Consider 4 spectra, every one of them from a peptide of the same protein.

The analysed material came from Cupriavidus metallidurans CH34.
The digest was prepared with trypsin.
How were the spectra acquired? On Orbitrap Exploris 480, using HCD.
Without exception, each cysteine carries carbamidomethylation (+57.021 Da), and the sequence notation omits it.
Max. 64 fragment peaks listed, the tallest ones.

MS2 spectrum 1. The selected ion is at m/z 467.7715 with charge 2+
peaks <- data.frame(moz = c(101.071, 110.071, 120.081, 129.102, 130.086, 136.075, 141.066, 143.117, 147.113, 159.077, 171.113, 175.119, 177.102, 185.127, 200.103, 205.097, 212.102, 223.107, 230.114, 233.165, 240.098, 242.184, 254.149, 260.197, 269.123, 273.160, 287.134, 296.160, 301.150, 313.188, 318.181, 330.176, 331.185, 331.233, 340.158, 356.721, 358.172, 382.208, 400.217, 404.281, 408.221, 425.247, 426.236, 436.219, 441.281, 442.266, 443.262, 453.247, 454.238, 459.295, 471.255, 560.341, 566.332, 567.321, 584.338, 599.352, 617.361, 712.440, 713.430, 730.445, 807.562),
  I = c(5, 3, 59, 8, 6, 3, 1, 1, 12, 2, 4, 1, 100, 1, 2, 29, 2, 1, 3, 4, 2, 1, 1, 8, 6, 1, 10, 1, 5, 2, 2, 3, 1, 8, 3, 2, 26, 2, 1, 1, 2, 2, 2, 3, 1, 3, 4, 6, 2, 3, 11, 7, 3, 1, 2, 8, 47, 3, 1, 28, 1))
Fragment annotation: y1 at 147.113 | y2 at 260.197 | y3 at 331.233 | y4 at 459.295 | y5 at 560.341 | y6 at 617.361 | y7 at 730.445 | b2 at 205.097 | b3 at 318.181 | y1-18 at 129.102 | y1-17 at 130.086 | y2-18 at 242.184 | y4-18 at 441.281 | y4-17 at 442.266 | y6-18 at 599.352 | y7-18 at 712.440 | y7-18^2 at 356.721 | a2 at 177.102 | int(GT-18) at 141.066 | int(LG-28) at 143.117 | int(GT) at 159.077 | int(LG) at 171.113 | int(AI) at 185.127 | int(QA) at 200.103 | int(TQ-18) at 212.102 | int(TQ) at 230.114 | int(GTQ-18) at 269.123 | int(GTQ) at 287.134 | int(TQA) at 301.150 | int(QAI) at 313.188 | int(GTQA) at 358.172 | int(LGTQ) at 400.217 | imm Q at 101.071 | imm F at 120.081
Top hit: GFLGTQAIK (firm, 99%)

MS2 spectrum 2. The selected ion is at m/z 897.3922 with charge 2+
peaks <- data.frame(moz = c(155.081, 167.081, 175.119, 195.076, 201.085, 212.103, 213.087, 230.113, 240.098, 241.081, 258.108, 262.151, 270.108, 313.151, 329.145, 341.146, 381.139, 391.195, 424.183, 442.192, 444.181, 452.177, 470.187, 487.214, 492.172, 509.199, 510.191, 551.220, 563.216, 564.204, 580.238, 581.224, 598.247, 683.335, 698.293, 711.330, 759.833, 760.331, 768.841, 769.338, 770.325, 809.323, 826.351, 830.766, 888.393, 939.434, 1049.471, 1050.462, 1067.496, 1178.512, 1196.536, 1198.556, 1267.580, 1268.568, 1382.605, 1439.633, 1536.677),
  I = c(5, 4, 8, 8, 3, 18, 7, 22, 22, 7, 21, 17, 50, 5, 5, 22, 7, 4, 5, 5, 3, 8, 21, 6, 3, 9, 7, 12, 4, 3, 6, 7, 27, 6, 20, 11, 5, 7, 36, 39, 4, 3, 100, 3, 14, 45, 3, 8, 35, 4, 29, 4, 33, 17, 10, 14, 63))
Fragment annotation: y1 at 175.119 | y2 at 262.151 | y3 at 391.195 | y4 at 551.220 | y5 at 698.293 | y7 at 826.351 | y8 at 939.434 | y9 at 1067.496 | y10 at 1196.536 | y11 at 1267.580 | y12 at 1382.605 | y13 at 1439.633 | y14 at 1536.677 | y14^2 at 768.841 | b2 at 258.108 | b6 at 598.247 | y7-17 at 809.323 | y9-17 at 1050.462 | y14-18^2 at 759.833 | y14-17^2 at 760.331 | b2-18 at 240.098 | b2-17 at 241.081 | b5-18 at 509.199 | b6-18 at 580.238 | b6-17 at 581.224 | a2 at 230.113 | precursor-18^2 at 888.393 | int(PG) at 155.081 | int(PGD) at 270.108 | int(AEQ) at 329.145 | int(PGDA) at 341.146 | int(PGDAE) at 470.187 | y14^2+i at 769.338
Top hit: QEPGDAEQIGAFCESR (firm, 99%)

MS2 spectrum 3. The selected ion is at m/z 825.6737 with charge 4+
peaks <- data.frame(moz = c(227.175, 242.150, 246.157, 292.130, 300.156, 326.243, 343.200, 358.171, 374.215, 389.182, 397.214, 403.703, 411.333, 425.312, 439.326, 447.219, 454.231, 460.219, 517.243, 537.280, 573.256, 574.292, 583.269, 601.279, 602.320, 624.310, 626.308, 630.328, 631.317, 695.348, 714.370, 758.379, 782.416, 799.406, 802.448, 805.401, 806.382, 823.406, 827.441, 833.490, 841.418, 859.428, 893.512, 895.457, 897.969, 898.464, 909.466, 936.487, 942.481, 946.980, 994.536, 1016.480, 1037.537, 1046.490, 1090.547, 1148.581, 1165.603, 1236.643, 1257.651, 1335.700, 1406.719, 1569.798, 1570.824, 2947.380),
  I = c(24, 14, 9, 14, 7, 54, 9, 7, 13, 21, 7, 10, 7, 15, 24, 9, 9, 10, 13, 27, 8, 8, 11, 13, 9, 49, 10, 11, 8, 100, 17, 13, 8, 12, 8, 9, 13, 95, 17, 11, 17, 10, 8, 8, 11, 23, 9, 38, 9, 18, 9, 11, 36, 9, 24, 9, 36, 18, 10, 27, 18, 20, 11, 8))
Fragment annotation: y2 at 246.157 | y3 at 374.215 | y4 at 537.280 | y5 at 624.310 | y6 at 695.348 | y7 at 823.406 | y8 at 936.487 | y9 at 1037.537 | y10 at 1165.603 | y12 at 1335.700 | y13 at 1406.719 | y14 at 1569.798 | y16^2 at 897.969 | b3 at 326.243 | b4 at 439.326 | b12 at 1257.651 | y7-18 at 805.401 | y7-17 at 806.382 | y10-17 at 1148.581 | y10-18^2 at 574.292 | a4 at 411.333 | int(LL) at 227.175 | int(LQ) at 242.150 | int(QY) at 292.130 | int(LQT) at 343.200 | int(PQY) at 389.182 | int(PQYA) at 460.219 | int(PQYAG) at 517.243 | int(PQYAGL) at 630.328 | y16^2+i at 898.464
Top hit: VLLIVNTASECGFTPQYAGLQTLQASYQAR (firm, 99%)

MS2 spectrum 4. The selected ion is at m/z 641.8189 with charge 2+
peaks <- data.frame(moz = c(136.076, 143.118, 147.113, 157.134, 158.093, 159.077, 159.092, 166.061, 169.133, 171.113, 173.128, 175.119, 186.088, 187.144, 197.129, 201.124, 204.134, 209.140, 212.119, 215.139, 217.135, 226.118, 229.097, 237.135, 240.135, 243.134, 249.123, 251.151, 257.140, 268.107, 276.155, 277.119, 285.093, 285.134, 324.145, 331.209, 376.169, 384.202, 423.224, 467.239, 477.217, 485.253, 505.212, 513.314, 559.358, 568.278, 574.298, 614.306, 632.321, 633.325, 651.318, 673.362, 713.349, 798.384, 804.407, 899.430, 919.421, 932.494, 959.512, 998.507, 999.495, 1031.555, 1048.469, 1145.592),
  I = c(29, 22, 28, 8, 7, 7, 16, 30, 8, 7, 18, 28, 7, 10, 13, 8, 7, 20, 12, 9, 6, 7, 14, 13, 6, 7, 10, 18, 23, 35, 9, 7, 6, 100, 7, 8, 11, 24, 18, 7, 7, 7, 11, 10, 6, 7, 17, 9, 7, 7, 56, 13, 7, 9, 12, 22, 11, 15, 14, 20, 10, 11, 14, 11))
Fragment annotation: y1 at 147.113 | y2 at 276.155 | y3 at 423.224 | y5 at 651.318 | y6 at 798.384 | y7 at 899.430 | y8 at 998.507 | y9^2 at 568.278 | b2 at 285.134 | b3 at 384.202 | b4 at 485.253 | b5 at 632.321 | b4-18 at 467.239 | b5-18 at 614.306 | a2 at 257.140 | int(FPM) at 376.169 | int(TFPM) at 477.217 | int(PMFE) at 505.212
Top hit: FHVTFPMFEK (firm, 99%)

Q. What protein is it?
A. Glutathione peroxidase (gpo, Q1LJ69).

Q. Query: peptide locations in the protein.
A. VLLIVNTASECGFTPQYAGLQTLQASYQAR (26-55), QEPGDAEQIGAFCESR (70-85), FHVTFPMFEK (86-95), GFLGTQAIK (116-124).

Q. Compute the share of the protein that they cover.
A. 40% (65 of 164 residues).